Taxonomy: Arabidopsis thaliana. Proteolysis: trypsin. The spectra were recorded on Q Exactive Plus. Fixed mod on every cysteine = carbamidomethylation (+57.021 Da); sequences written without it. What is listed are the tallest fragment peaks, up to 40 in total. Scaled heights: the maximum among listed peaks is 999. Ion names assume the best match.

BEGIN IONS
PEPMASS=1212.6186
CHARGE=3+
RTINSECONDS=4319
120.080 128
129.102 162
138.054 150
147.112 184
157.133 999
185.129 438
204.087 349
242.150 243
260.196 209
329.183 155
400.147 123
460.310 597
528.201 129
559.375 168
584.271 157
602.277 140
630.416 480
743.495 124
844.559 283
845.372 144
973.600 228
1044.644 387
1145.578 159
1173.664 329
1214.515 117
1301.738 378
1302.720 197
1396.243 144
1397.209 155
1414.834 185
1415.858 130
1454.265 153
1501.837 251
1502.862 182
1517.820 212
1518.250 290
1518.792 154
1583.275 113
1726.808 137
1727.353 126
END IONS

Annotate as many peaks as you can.
147.112 y1+, 260.196 y2+, 460.310 y4+, 559.375 y5+, 630.416 y6+, 743.495 y7+, 844.559 y8+, 973.600 y9+, 1044.644 y10+, 1173.664 y11+, 1301.738 y12+, 1414.834 y13+, 1501.837 y14+, 1396.243 y25++, 185.129 b2+, 242.150 b3+, 329.183 b4+, 602.277 b7+, 845.372 b10+, 129.102 y1-H2O+, 584.271 b7-H2O+, 157.133 a2+, 120.080 Imm-F

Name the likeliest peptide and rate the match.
{"AIGSGSEGADSSLQEQFNKDLSLQEAETIAVSILK": "very high"}

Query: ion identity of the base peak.
m/z 157.133 is assigned as a2+, that is, the first 2 residues (AI), charge 1+, minus CO.

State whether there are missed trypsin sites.
1 altogether: after K19.

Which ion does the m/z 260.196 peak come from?
The ion y2+ accounts for m/z 260.196: the last 2 residues (LK), charge 1+.